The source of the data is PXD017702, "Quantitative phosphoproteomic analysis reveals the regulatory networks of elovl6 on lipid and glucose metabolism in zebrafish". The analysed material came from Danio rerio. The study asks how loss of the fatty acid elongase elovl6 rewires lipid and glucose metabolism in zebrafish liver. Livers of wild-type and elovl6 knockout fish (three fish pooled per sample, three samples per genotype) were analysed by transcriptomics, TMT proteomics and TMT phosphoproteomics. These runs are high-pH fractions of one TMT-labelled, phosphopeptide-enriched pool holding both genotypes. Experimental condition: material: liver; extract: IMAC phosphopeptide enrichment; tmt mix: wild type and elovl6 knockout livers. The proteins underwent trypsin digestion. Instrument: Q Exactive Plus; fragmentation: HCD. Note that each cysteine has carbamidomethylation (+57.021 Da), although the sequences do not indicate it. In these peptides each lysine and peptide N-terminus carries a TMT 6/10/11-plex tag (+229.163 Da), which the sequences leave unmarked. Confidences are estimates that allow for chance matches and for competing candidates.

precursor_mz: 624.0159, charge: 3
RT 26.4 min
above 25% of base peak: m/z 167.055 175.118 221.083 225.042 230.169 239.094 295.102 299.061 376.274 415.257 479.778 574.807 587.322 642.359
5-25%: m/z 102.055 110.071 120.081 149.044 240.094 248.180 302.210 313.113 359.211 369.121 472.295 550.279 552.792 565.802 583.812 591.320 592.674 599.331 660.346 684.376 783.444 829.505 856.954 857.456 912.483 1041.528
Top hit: EIDPVEEPEAKR - 99%
PTMs: only the fixed ones; Precursor error: +0.5 ppm; Explained intensity: 45%; Cleavages seen: 9 of 11; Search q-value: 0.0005; From protein: Zinc finger protein 638 isoform X1 (znf638, A0AC58G3M4); Location: 2205-2216; Species: Danio rerio; Neutral mass: 1869.026 Da; Residues the ladder does not order: P8-E9, A10-K11
Peak annotations: 175.118 y1 +R, 302.210 y3++ +AK, 829.505 y5 +PE, 415.257 y5++, 479.778 y6++ +E, 642.359 y9++ +PVE, 359.211 b1 +E, 472.295 b2 +I, 587.322 b3 +D, 684.376 b4 +P, 783.444 b5 +V, 912.483 b6 +E, 1041.528 b7 +E, 102.055 imm. E, 230.169 cleaved tag